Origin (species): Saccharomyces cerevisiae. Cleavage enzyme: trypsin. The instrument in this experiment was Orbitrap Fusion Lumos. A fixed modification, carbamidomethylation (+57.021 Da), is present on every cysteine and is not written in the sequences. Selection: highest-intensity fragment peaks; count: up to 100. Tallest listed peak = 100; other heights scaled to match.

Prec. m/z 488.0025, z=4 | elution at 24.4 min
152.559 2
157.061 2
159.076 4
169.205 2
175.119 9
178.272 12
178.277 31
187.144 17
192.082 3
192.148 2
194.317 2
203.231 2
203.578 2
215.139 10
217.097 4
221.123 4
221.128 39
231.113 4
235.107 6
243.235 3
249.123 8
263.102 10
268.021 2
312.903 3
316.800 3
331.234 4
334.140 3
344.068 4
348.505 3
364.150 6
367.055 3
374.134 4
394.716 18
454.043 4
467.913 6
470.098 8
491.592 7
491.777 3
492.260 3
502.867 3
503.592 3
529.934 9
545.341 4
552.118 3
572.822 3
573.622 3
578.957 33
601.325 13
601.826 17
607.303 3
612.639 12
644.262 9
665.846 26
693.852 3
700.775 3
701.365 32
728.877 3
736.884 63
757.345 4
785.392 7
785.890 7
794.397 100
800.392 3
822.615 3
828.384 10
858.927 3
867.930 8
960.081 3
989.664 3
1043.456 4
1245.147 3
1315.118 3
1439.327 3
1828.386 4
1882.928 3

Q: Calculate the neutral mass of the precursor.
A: Neutral mass: 1947.981 Da; formula: (m/z − 1.00728) × 4.

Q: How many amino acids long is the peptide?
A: The peptide is 16 residues long.

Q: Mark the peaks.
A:
ion	m/z
y1	175.119
y4	545.341
y9++	601.325
y10++	665.846
y11++	701.365
y11+++	467.913
y12++	736.884
y12+++	491.592
y13++	794.397
y13+++	529.934
y14++	867.930
y14+++	578.957
y15+++	612.639
b2	215.139
y13-H2O++	785.392
y13-NH3++	785.890
y14-H2O++	858.927
a2	187.144
internal-TF-CO	221.128
internal-TF-H2O	231.113
internal-FD-CO	235.107
internal-TF	249.123
internal-FD	263.102
internal-FDA	334.140
internal-TFD	364.150
y9++ iso1	601.826

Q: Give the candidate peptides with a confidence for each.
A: ITFDAAEFTHRDELKR [99%]

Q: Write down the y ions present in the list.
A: y1, y4, y9, y10, y11, y12, y13, y14 and y15.

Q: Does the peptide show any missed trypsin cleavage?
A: missed=2; after R11 and K15.

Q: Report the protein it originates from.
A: Mitochondrial morphogenesis protein SLD7 (SLD7, Q08457), residues 214 to 229.